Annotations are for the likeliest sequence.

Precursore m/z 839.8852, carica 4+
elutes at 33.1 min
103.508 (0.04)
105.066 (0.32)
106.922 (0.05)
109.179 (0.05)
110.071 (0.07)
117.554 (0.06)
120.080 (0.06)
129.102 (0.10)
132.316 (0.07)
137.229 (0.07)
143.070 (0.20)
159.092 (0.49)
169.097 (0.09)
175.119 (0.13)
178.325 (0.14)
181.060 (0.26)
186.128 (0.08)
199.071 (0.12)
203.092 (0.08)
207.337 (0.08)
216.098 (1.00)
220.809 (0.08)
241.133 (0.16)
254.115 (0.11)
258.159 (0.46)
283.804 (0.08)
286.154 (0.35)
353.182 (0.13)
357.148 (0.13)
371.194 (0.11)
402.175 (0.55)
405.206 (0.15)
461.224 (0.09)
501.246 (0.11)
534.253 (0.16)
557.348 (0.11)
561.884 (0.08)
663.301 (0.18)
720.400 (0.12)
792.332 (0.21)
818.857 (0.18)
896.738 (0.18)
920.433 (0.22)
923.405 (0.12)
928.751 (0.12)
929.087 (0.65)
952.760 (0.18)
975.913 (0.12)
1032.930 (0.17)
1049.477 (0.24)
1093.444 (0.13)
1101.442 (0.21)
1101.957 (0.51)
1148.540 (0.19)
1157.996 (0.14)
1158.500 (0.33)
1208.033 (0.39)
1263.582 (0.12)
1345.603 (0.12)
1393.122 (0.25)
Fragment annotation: 175.12 y1; 405.21 y3; 534.25 y4; 663.30 y5; 792.33 y6; 920.43 y7; 1049.48 y8; 1148.54 y9; 1263.58 y10; 818.86 y13²⁺; 975.91 y16²⁺; 1101.96 y18²⁺; 1158.50 y19²⁺; 1208.03 y20²⁺; 896.74 y23³⁺; 1393.12 y24²⁺; 929.09 y24³⁺; 952.76 y25³⁺; 216.10 b2; 402.18 b3; 501.25 b4; 286.15 y2-H2O; 1093.44 y18-NH3²⁺; 199.07 b2-NH3; 169.10 internal-AP; 371.19 internal-PSSV; 110.07 immonium H; 159.09 immonium W
First choice: SQWVAPSSVVLHDEGQN(+0.98)EEDVEKEEETER
Match confidence: moderate, 65%
Close rivals: SQWVAPSSVVLHDEGQNEEDVEKEEETER at M+1 - very low, 15%; SQWVAPSSVVLHDEGQ(+0.98)NEEDVEKEEETER - very low, 10%
Source protein: Exosome complex exonuclease RRP44 (DIS3, Q9Y2L1) | Residues: 300-328 | Taxon: Homo sapiens

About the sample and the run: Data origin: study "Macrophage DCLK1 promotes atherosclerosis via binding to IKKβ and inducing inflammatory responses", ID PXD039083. The sample is from Homo sapiens. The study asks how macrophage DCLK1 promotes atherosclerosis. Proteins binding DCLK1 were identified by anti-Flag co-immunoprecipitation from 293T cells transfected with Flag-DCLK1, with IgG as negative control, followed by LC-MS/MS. Experimental condition: strain: HEK293T; material: cell lysate immunoprecipitate; genotype: Flag-DCLK1 overexpression; extract: co-immunoprecipitation. For digestion, trypsin was used. Setup: Q Exactive Plus, HCD.